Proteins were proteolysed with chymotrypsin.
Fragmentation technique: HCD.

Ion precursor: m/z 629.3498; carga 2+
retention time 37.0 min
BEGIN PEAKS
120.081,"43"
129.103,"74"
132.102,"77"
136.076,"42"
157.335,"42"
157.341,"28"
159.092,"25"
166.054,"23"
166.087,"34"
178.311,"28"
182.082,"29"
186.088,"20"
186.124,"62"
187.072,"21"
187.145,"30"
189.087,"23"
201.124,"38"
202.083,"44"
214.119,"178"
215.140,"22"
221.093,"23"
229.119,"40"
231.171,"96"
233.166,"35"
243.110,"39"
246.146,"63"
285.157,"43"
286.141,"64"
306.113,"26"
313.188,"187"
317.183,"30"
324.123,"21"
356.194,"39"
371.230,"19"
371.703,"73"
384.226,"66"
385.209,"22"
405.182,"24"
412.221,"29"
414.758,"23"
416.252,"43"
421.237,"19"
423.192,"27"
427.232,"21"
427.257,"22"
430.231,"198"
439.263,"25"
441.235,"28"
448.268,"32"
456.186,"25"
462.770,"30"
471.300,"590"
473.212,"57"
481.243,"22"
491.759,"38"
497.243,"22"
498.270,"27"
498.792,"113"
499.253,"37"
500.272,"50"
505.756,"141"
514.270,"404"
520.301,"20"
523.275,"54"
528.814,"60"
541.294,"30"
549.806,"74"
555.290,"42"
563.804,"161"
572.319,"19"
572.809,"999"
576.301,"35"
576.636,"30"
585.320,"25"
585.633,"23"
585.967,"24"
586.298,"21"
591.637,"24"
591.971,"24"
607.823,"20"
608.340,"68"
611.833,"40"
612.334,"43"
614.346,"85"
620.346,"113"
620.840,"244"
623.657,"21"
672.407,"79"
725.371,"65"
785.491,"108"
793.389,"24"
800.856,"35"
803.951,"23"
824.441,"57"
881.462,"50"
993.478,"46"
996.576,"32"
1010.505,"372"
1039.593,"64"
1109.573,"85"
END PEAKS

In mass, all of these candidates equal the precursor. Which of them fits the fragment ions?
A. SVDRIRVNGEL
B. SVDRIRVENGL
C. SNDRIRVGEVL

Candidate C: SNDRIRVGEVL.

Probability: 99%
Peaks accounted for:
132.102,y1
187.072,internal GE
201.124,internal EV-CO
202.083,b2
229.119,internal EV
231.171,y2
286.141,internal VGE
371.703,b6++
385.209,internal VGEV
421.237,b7++
441.235,b8-NH3++
456.186,b4-NH3
471.300,y8++
473.212,b4
505.756,b9-NH3++
514.270,b9++
520.301,y9-NH3++
528.814,y9++
555.290,b10-NH3++
563.804,b10++
586.298,b5
620.346,precursor-H2O++
620.840,precursor-NH3++
672.407,y6
725.371,b6-NH3
785.491,y7
824.441,b7-NH3
881.462,b8-NH3
1010.505,b9-NH3
1039.593,y9-NH3
1109.573,b10-NH3